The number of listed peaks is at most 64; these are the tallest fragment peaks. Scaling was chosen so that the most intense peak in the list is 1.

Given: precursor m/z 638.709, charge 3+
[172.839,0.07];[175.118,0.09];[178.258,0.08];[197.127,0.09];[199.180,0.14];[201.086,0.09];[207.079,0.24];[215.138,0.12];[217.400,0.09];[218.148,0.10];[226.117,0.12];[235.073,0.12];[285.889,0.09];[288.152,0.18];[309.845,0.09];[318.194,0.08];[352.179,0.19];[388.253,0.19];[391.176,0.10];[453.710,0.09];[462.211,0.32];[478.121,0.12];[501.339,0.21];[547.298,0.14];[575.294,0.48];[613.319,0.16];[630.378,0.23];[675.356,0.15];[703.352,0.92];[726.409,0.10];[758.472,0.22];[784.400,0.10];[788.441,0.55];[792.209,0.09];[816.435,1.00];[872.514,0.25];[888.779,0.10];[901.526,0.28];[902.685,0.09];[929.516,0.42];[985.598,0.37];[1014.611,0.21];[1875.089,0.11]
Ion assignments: y2 218.148 | y4 388.253 | y5 501.339 | y6 630.378 | y7 758.472 | y8 872.514 | y9 985.598 | b3 391.176 | b4 462.211 | b5 575.294 | b5++ 288.152 | b6 703.352 | b6++ 352.179 | b7 816.435 | b8 929.516 | a5 547.298 | a6 675.356 | a7 788.441 | a8 901.526 | int AM[Dioxidation]-CO 207.079 | int AM[Dioxidation] 235.073
Likeliest peptide: RAM[Dioxidation]AIQLIINKELGLAK (0.85)
PTMs: dioxidation on M3; Molecular formula: C84H152N24O24S; Backbone bonds with an ion: 12 of 16; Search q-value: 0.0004

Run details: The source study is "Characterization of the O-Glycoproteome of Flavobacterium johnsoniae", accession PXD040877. The sample derives from Flavobacterium johnsoniae UW101. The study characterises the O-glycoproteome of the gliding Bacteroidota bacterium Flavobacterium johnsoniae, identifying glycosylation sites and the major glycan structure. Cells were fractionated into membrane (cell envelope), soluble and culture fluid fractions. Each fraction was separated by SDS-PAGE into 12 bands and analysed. Recorded for this sample: strain: UW101; material: soluble fraction; extract: SDS-PAGE gel bands, trypsin digest. The peptides come from proteins digested with trypsin. The instrument was Orbitrap Fusion Lumos.